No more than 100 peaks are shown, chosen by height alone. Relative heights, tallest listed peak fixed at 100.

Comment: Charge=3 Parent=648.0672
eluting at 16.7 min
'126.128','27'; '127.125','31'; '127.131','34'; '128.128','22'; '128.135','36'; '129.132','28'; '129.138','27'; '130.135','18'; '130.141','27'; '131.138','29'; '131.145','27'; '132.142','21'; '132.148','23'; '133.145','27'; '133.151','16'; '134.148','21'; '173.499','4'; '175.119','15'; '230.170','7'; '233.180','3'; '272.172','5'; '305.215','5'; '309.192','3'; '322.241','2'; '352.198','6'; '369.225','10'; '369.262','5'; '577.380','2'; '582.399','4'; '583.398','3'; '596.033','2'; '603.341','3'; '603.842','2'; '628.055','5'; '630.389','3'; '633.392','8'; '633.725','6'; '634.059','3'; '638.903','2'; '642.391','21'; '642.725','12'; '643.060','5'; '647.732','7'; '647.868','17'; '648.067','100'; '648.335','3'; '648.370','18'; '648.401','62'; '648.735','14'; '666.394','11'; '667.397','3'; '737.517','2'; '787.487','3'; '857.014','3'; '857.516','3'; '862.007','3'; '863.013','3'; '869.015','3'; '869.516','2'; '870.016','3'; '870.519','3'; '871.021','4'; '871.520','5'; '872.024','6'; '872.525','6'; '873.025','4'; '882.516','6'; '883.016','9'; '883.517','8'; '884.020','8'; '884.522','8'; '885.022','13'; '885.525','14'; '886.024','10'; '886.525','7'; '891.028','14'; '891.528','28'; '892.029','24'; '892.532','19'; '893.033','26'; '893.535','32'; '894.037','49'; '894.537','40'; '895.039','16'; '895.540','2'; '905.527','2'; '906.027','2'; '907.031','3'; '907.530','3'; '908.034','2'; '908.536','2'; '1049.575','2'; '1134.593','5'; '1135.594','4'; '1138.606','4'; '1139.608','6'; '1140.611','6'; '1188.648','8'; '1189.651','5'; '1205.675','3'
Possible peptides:
1. (tmtpro)-K(tmtpro)PNATRPVTPPR (very high, 99%)
Modifications: a TMTpro tag on the N-terminus and a TMTpro tag on K1
Theoretical neutral mass: 1941.1769 Da
Mass error: +1.5 ppm
Intensity explained: 58%
Bond coverage: 5 of 11
Measured neutral mass: 1941.180 Da
Peak labels:
* 175.119 = y1
* 272.172 = y2
* 369.225 = y3
* 666.394 = y6
* 1205.675 = y11
* 603.341 = y11^2
* 737.517 = b1
* 369.262 = b1^2
* 638.903 = b6^2
* 787.487 = b9^2
* 352.198 = y3-17
* 905.527 = y8-18
* 1188.648 = y11-17
* 630.389 = b6-17^2
* 642.391 = prec-17^3
* 648.067 = prec^3
* 305.215 = cleaved tag
* 126.128 = reporter
* 127.125 = reporter
* 127.131 = reporter
* 128.128 = reporter
* 128.135 = reporter
* 129.132 = reporter
* 129.138 = reporter
* 130.135 = reporter
* 130.141 = reporter
* 131.138 = reporter
* 131.145 = reporter
* 132.142 = reporter
* 132.148 = reporter
* 133.145 = reporter
* 133.151 = reporter
* 134.148 = reporter
* 603.842 = y11^2 iso1
* 642.725 = prec-17^3 iso1
* 643.060 = prec-17^3 iso2
* 648.401 = prec^3 iso1
* 648.735 = prec^3 iso2
* 667.397 = y6 iso1
* 1189.651 = y11-17 iso1

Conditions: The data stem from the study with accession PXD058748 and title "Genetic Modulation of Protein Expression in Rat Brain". The sample analysed here came from Rattus norvegicus. Conditions of this sample: material: whole brain. Proteins were cut into peptides with trypsin. The peptide ions were fragmented by HCD; the mass spectrometer was Orbitrap Fusion.